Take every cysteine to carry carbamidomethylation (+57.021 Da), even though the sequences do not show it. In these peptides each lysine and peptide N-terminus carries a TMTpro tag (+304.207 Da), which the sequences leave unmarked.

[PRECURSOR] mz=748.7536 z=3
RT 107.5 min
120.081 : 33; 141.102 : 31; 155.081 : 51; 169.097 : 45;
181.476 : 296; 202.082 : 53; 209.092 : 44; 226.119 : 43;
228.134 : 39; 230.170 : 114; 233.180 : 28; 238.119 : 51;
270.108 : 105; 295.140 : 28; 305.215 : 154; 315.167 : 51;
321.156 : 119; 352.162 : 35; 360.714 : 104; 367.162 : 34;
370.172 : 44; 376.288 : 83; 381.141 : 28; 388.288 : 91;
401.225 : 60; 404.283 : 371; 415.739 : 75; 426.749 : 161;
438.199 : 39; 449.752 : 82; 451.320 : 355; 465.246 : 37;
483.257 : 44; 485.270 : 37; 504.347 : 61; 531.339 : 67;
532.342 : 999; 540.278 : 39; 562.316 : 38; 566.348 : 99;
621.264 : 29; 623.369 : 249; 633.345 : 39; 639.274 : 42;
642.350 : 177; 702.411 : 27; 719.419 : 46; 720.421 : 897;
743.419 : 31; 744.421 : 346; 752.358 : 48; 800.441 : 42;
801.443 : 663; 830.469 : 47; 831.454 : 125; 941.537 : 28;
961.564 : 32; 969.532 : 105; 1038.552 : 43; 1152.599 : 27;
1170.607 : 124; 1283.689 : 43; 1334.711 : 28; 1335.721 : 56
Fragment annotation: y1 +K (451.32) | y2 +D (566.35) | y3 +G (623.37) | y4 +P (720.42) | y4 2+ (360.71) | y6 +LQ (961.56) | b1 +V (404.28) | b2 +Q (532.34) | b4 +PD (744.42) | b5 +G (801.44) | b7 +PA (969.53) | b9 +SN (1170.61) | b10 +L (1283.69) | y4-H2O (702.41) | y5-H2O (830.47) | y5-NH3 (831.45) | y5-H2O 2+ (415.74) | b8-H2O (1038.55) | b9-H2O (1152.60) | a1 (376.29) | a2 (504.35) | a7 (941.54) | internal PA-CO (141.10) | internal GP (155.08) | internal PA (169.10) | internal SN (202.08) | internal QP (226.12) | internal NL (228.13) | internal PDG (270.11) | internal SNL (315.17) | internal PDGP (367.16) | internal PASN (370.17) | internal PDGPA (438.20) | internal PASNL (483.26) | intact tag (305.22)
Interpretation: VQPDGPASNLLQPGDK
Estimated probability: 99%
Other possibilities: none
Monoisotopic mass: 2243.2407 Da
Error: -0.8 ppm
Matched intensity: 75%
Cleavages seen: 11 of 15
Precursor neutral mass: 2243.239 Da
Residues the ladder does not order: P3-D4, P6-A7, S8-N9, L11-Q12

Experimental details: Species in the dataset: Homo sapiens and Mus musculus. Sample details: run type: fraction series; material: hippocampus; tmt channels: wild type and Crbn knockout mice (4 each); fraction: 7. The enzyme used for digestion was trypsin. The measurements used Orbitrap Eclipse as the mass spectrometer and HCD for fragmentation.